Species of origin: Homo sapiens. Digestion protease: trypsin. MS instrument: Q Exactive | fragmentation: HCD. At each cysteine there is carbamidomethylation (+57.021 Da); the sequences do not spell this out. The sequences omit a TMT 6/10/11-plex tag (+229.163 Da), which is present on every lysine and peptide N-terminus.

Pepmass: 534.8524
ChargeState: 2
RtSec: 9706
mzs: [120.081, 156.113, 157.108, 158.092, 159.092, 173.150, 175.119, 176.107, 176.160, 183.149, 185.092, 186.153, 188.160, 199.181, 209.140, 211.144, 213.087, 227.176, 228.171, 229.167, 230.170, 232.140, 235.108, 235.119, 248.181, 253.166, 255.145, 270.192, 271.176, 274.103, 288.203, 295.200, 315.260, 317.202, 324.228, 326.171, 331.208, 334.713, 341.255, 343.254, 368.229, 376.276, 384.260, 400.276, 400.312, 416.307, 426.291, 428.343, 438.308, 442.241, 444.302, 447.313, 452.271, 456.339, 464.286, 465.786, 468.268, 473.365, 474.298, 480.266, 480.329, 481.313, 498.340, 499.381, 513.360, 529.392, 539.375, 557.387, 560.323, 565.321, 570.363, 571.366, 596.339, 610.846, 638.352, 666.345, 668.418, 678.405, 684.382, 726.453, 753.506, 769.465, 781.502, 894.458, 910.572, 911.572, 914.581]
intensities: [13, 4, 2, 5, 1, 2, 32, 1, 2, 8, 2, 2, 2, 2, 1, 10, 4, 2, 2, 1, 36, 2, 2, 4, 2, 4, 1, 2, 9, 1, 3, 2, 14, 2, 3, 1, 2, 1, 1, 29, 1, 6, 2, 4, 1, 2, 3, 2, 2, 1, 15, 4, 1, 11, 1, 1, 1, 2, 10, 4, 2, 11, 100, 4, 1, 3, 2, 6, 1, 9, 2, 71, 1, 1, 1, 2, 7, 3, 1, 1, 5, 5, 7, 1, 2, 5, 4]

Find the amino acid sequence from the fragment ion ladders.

From precursor m/z 534.8524 and charge 2+, the neutral mass comes to 1067.690 Da.

y ions read from the C-terminal end; the starting point is water plus a proton (19.018):
y1 175.119: +156.101 = R
y2 288.203: +113.084 = L/I
y4 498.340: +210.137 = a gap that fits L/I + P (order open)
y6 726.453: +228.113 = a gap that fits D + L/I, or E + V, or M + P (order open)
Subtracting the last y ion from MH+: 342.24 = L/I with the terminal +229.16

Stepping through the b ions from the N-terminus, beginning from a proton (1.007):
b1 343.254: +342.247 = L/I with the terminal +229.16
b2 456.339: +113.085 = L/I
b3 571.366: +115.027 = D
b4 668.418: +97.052 = P
b5 781.502: +113.084 = L/I
MH+ - H2O - last b ion: 269.18 = a gap that fits L/I + R (order open)

LLDPLLR is the matched peptide, and its calculated mass is 1067.691 Da. The mass differences alone cannot distinguish L from I.

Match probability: 99%
Ions assigned:
y1-18	157.108
y1-17	158.092
y1	175.119
int(PL-28)	183.149
int(DP-28)	185.092
int(LL-28)	199.181
int(PL)	211.144
int(DP)	213.087
int(LL)	227.176
cleaved tag	230.170
y2-18	270.192
y2-17	271.176
y2	288.203
a1	315.260
int(PLL)	324.228
int(LDP)	326.171
b1	343.254
y3-17	384.260
a2	428.343
b2	456.339
y4-18	480.329
y4-17	481.313
y4	498.340
b3	571.366
y5-17	596.339
b4	668.418
y6	726.453
a5	753.506
b5	781.502